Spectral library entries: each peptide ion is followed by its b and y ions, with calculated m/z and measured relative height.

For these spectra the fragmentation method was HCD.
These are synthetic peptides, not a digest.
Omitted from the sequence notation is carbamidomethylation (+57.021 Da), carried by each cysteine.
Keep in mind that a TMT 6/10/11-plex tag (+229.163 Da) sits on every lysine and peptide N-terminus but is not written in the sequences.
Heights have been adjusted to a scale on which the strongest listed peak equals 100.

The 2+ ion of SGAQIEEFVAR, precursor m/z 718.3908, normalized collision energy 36
175.119 = 100 "y1"; 246.156 = 14 "y2"; 317.202 = 28 "b1"; 345.224 = 7 "y3"; 374.224 = 16 "b2"; 445.261 = 26 "b3"; 492.293 = 33 "y4"; 573.319 = 56 "b4"; 621.336 = 21 "y5"; 686.403 = 25 "b5"
750.378 = 6 "y6"; 815.446 = 19 "b6"; 863.462 = 5 "y7"; 944.489 = 23 "b7"; 991.521 = 2 "y8"; 1091.557 = 7 "b8"; 1119.579 = 4 "y10"; 1190.625 = 2 "b9"; 1261.663 = 5 "b10"

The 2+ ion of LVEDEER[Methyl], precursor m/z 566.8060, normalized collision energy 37
189.135 = 100 "y1"; 318.177 = 82 "y2"; 343.254 = 30 "b1"; 442.323 = 17 "b2"; 447.220 = 48 "y3"; 562.247 = 14 "y4"; 571.365 = 16 "b3"; 686.392 = 72 "b4"; 691.289 = 8 "y5"; 790.358 = 31 "y6"
815.435 = 48 "b5"; 944.477 = 27 "b6"

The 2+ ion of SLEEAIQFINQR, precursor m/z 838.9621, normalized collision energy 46
175.119 = 45 "y1"; 303.178 = 13 "y2"; 317.202 = 58 "b1"; 417.220 = 11 "y3"; 430.286 = 23 "b2"; 559.329 = 48 "b3"; 677.373 = 7 "y5"; 688.371 = 94 "b4"; 759.409 = 100 "b5"; 805.432 = 5 "y6"
872.493 = 28 "b6"; 918.516 = 3 "y7"; 989.553 = 8 "y8"; 1000.551 = 13 "b7"; 1118.595 = 5 "y9"; 1147.620 = 1 "b8"; 1247.638 = 2 "y10"; 1360.722 = 1 "y11"

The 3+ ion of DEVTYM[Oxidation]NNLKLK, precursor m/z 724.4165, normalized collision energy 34
345.197 = 67 "b1"; 376.276 = 100 "y1"; 423.812 = 33 "y3(2+)"; 474.240 = 100 "b2"; 480.355 = 33 "y4(2+)"; 489.360 = 100 "y2"; 537.376 = 33 "y5(2+)"; 573.308 = 67 "b3"; 594.397 = 33 "y6(2+)"; 674.356 = 67 "b4"
846.618 = 33 "y3"

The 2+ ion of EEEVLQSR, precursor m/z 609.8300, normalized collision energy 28
175.119 = 95 "y1"; 262.151 = 16 "y2"; 359.213 = 51 "b1"; 390.210 = 11 "y3"; 488.255 = 37 "b2"; 602.362 = 86 "y5"; 617.298 = 100 "b3"; 716.366 = 80 "b4"; 731.405 = 26 "y6"; 829.450 = 50 "b5"
860.447 = 21 "y7"; 957.509 = 22 "b6"; 1044.541 = 14 "b7"

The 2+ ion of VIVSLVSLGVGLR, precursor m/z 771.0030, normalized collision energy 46
175.119 = 54 "y1"; 288.203 = 6 "y2"; 329.239 = 100 "b1"; 345.224 = 8 "y3"; 442.323 = 51 "b2"; 444.293 = 5 "y4"; 501.314 = 10 "y5"; 541.391 = 29 "b3"; 614.398 = 7 "y6"; 628.423 = 46 "b4"
701.430 = 11 "y7"; 741.507 = 26 "b5"; 800.499 = 7 "y8"; 840.576 = 12 "b6"; 913.583 = 5 "y9"; 927.608 = 9 "b7"; 1000.615 = 13 "y10"; 1097.713 = 2 "b9"; 1099.683 = 11 "y11"; 1212.767 = 12 "y12"

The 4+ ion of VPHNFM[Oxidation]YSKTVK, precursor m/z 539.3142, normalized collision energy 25
282.179 = 32 "b3(2+)"; 329.239 = 10 "b1"; 339.200 = 100 "b4(2+)"; 376.276 = 30 "y1"; 412.734 = 57 "b5(2+)"; 426.291 = 6 "b2"; 467.328 = 9 "y4(2+)"; 475.344 = 4 "y2"; 486.252 = 39 "b6(2+)"; 493.288 = 9 "y8(3+)"
510.845 = 33 "y5(2+)"; 526.955 = 9 "b9(3+)"; 531.302 = 17 "y9(3+)"; 563.350 = 43 "b3"; 567.784 = 9 "b7(2+)"; 576.392 = 14 "y3"; 592.376 = 81 "y6(2+)"; 593.660 = 9 "b11(3+)"; 609.339 = 4 "y11(3+)"; 665.894 = 83 "y7(2+)"
677.393 = 7 "b4"; 739.428 = 68 "y8(2+)"; 796.450 = 17 "y9(2+)"